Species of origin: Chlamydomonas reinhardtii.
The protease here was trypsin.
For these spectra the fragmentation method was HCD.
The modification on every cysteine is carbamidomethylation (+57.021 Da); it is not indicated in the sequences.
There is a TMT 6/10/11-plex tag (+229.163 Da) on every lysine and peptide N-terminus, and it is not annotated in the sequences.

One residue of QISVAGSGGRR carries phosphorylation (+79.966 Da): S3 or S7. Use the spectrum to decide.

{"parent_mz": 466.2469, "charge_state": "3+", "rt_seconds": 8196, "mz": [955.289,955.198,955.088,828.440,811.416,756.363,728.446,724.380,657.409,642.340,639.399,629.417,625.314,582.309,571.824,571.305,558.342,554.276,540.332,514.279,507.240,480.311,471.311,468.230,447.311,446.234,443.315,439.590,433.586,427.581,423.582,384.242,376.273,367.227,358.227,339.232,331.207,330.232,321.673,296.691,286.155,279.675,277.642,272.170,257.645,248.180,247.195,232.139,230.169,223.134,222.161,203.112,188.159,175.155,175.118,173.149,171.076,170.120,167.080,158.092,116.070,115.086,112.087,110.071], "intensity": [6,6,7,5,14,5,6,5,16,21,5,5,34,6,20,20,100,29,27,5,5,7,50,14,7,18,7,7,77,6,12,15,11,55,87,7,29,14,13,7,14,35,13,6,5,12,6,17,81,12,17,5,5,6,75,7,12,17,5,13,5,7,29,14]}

b3 at 558.342, b4 at 657.409 and b5 at 728.446 will fit S7 but will not fit S3. The modification is assigned to S7: QISVAGS(+79.97)GGRR.

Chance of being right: 0.99
Marked peaks:
* 175.118 = y1
* 223.134 = y4++
* 358.227 = b1
* 471.311 = b2
* 558.342 = b3
* 657.409 = b4
* 728.446 = b5
* 158.092 = y1-NH3
* 514.279 = y5-H3PO4
* 257.645 = y5-H3PO4++
* 571.305 = y6-H3PO4
* 286.155 = y6-H3PO4++
* 642.340 = y7-H3PO4
* 321.673 = y7-H3PO4++
* 828.440 = y9-H3PO4
* 540.332 = b3-H2O
* 639.399 = b4-H2O
* 330.232 = a1
* 443.315 = a2
* 629.417 = a4
* 433.586 = precursor-H3PO4+++
* 112.087 = imm. R-NH3
* 230.169 = intact tag